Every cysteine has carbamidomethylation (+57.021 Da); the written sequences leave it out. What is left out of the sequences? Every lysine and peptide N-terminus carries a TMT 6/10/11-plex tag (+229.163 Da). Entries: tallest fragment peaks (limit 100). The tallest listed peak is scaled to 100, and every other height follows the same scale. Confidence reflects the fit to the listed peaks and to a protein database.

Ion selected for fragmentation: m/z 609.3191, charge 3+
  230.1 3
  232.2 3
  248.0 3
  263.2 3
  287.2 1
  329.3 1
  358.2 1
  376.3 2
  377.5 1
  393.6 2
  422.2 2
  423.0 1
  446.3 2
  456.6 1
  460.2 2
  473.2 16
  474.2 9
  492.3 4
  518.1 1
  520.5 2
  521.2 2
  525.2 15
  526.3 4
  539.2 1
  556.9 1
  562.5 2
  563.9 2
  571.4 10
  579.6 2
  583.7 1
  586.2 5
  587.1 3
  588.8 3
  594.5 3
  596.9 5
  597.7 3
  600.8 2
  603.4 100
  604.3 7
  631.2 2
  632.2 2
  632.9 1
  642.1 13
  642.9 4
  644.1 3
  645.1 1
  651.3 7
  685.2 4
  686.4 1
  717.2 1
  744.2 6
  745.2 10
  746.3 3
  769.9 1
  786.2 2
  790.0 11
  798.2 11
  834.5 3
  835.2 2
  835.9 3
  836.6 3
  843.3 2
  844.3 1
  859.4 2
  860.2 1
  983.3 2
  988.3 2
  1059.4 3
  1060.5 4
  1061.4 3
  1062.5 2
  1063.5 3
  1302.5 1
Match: LGVSPGGDAGTCPPVGR, fairly high
Mods: only the fixed ones
Formula: C74[13C]4H129N22[15N]O25S
Precursor mass error: -0.0 ppm
Intensity explained: 52%
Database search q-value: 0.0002
From protein: Cortactin-binding protein 2 (Cttnbp2, B9EJA2)
Location: 507-523
Species: Mus musculus
Marked peaks: {"232.2": "y2", "263.2": "y5++", "492.3": "b9++", "525.2": "y5", "526.3": "y5 isotope", "571.4": "b11++", "586.2": "b4", "603.4": "precursor-H2O+++", "642.1": "b12-H2O++", "651.3": "b12++", "685.2": "y6", "686.4": "y6 isotope", "798.2": "b15++", "843.3": "y8", "844.3": "y8 isotope"}

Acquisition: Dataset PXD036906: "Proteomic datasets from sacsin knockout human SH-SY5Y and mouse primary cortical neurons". The analysed material came from Mus musculus. Protein digestion was performed with trypsin. MS/MS fragmentation: CID. Fragment masses are of low resolution, good to about 0.5 m/z.